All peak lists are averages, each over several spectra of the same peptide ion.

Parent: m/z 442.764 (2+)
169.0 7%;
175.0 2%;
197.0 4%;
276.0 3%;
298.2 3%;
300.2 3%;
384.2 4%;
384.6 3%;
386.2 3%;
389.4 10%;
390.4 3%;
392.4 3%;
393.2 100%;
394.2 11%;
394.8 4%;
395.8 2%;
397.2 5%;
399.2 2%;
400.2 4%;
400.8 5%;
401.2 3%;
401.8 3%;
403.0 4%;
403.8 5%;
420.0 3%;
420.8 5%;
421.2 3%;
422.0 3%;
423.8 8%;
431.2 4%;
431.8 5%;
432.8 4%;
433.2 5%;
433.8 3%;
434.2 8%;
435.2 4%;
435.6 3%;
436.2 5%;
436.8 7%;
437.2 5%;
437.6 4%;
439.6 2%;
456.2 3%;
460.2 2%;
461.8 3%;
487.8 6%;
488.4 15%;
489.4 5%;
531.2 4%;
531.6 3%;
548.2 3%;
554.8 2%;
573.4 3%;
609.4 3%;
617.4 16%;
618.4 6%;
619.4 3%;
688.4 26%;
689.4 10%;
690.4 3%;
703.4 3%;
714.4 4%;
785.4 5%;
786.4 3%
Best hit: VPAEVLTR
Assignment confidence: 0.99
Mods: none
Explained intensity: 51%
Backbone bonds with an ion: 6 of 7
Labelled peaks: 393.2 (y7^2), 688.4 (y6), 617.4 (y5), 488.4 (y4), 689.4 (y6 isotope), 389.4 (y3), 618.4 (y5 isotope), 397.2 (b4), 785.4 (y7), 489.4 (y4 isotope), 786.4 (y7 isotope), 609.4 (b6), 390.4 (y3 isotope)

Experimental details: The sample was obtained from Danio rerio. Precursor fragmentation: CID. The fragment scans are low resolution (about ±0.5 m/z).